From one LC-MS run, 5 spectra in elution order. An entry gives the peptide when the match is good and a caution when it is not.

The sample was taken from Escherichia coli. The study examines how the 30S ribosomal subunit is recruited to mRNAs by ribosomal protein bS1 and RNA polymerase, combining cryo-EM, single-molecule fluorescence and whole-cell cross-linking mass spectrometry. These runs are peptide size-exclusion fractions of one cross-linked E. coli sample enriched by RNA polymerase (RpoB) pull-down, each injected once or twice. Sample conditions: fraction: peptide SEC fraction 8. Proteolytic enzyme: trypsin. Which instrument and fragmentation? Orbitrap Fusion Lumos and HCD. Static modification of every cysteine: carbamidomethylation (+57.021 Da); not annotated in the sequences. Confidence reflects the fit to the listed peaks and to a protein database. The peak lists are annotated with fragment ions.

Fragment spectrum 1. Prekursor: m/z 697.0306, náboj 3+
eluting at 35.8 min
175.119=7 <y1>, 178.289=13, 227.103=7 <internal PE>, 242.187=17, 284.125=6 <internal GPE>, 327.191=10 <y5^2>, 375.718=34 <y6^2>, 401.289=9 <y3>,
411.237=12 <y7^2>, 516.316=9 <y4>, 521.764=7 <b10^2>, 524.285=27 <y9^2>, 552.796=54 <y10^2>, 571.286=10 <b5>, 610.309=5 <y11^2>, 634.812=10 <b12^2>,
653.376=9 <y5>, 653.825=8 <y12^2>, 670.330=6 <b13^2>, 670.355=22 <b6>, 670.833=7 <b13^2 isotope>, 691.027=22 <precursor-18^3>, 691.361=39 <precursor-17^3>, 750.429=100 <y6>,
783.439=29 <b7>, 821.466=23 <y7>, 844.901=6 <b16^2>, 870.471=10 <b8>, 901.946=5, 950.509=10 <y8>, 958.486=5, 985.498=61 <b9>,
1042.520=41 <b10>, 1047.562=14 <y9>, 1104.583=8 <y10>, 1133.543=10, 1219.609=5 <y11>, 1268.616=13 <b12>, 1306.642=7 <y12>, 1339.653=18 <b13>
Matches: {"VE(+14.02)RGDVISDGPEAPHDILR": 0.45, "VER(+14.02)GDVISDGPEAPHDILR": 0.20, "VERGD(+14.02)VISDGPEAPHDILR": 0.20}
Too few site-determining ions to place the modification firmly.

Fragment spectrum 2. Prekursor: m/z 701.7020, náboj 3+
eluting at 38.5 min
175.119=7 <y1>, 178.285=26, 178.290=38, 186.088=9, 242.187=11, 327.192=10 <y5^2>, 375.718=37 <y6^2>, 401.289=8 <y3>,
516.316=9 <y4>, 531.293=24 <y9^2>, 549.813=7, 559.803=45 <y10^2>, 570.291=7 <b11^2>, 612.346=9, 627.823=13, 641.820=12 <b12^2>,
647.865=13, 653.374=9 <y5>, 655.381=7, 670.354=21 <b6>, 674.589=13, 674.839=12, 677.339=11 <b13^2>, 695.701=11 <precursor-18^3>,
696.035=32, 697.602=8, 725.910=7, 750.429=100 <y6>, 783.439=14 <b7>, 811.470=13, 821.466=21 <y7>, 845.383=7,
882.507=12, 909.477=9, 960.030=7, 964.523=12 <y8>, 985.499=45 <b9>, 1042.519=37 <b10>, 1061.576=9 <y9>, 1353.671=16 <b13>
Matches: {"VE(+14.02)RGDVISDGPE(+14.02)APHDILR": 0.45, "VER(+14.02)GDVISDGPE(+14.02)APHDILR": 0.20, "VERGD(+14.02)VISDGPE(+14.02)APHDILR": 0.20}
Too few site-determining ions to place the modification firmly.

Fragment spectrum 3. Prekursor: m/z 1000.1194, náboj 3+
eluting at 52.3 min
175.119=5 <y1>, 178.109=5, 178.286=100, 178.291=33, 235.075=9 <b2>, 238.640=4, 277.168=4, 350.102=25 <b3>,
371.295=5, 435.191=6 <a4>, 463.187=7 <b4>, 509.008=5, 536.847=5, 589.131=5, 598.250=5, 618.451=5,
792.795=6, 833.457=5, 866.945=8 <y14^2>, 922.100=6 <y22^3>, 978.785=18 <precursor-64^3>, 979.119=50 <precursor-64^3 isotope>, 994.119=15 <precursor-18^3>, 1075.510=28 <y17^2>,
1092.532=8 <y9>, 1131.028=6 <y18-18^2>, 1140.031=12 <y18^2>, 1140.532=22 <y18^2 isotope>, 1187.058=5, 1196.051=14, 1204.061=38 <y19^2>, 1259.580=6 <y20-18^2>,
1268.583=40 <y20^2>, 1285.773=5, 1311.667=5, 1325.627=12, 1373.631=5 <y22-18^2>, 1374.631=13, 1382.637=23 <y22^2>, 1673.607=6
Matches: {"SM(+15.99)DLEQECEQLREELNE(+14.02)TNSETKR": 0.15, "SM(+15.99)DLEQECEQLREELNETNSE(+14.02)TKR": 0.15}
Too few site-determining ions to place the modification firmly.

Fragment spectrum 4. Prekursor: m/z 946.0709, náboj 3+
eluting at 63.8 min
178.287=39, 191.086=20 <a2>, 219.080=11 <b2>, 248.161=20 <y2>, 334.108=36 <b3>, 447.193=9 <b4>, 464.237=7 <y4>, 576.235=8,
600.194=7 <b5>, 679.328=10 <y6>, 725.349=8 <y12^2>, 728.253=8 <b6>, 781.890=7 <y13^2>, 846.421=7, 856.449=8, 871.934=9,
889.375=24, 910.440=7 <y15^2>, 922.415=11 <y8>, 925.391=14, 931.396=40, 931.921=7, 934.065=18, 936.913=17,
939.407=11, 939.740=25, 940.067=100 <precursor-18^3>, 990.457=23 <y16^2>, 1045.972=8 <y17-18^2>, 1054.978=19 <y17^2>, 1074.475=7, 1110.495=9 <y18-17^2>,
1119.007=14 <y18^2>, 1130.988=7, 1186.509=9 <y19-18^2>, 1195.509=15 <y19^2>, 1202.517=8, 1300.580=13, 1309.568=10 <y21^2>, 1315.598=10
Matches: {"SMDLEQECEQLREELNETNSETK plus an aluminium ion in place of three protons (+23.958 Da), site not determined": 0.90}

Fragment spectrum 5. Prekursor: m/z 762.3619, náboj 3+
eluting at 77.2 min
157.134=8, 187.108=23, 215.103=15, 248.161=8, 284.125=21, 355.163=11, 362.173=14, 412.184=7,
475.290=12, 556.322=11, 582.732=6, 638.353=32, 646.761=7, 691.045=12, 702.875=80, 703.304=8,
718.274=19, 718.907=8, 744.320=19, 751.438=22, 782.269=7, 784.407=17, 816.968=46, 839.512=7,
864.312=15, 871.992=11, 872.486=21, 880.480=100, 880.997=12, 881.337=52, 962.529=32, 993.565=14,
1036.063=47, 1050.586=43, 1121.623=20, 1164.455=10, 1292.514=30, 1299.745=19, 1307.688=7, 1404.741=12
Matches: no confident match